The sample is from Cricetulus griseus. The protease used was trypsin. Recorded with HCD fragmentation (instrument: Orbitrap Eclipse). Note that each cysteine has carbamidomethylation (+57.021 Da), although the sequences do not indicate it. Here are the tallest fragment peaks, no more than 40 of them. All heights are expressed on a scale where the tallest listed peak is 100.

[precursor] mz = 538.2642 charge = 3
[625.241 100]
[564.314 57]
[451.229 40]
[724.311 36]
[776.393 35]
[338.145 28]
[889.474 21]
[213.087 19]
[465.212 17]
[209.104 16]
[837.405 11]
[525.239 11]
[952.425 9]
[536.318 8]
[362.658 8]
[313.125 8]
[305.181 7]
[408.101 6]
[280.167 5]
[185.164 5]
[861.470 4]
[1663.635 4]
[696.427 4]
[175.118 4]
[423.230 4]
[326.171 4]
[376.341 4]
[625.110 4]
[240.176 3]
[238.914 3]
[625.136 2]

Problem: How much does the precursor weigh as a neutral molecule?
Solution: Multiplying (m/z − 1.00728) by 3 gives a neutral mass of 1611.771 Da.

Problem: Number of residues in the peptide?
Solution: Peptide length = 14 residues.

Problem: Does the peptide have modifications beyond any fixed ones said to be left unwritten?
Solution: Modifications to report: none.

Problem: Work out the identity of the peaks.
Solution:
- 625.241: y5
- 564.314: b5
- 451.229: b4
- 724.311: y6
- 776.393: b7
- 338.145: b3
- 889.474: b8
- 213.087: internal PD
- 465.212: y4
- 209.104: b2
- 837.405: y7
- 525.239: y9²⁺
- 952.425: y8
- 536.318: a5
- 362.658: y6²⁺
- 313.125: y5²⁺
- 305.181: y3
- 408.101: internal CCS
- 326.171: internal LPD

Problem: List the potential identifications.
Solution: AHEILPDLVCCSAK
How sure: confident, 99%

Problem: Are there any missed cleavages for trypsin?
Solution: It has none.

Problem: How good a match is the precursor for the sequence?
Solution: Theory gives m/z 538.2656; the error is then -2.6 ppm.

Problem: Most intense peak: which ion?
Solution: mz=625.241; ion=y5; description=the last 5 residues (CCSAK), charge 1+

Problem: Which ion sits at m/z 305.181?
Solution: The ion at m/z 305.181 is y3, corresponding to the last 3 residues (SAK), charge 1+.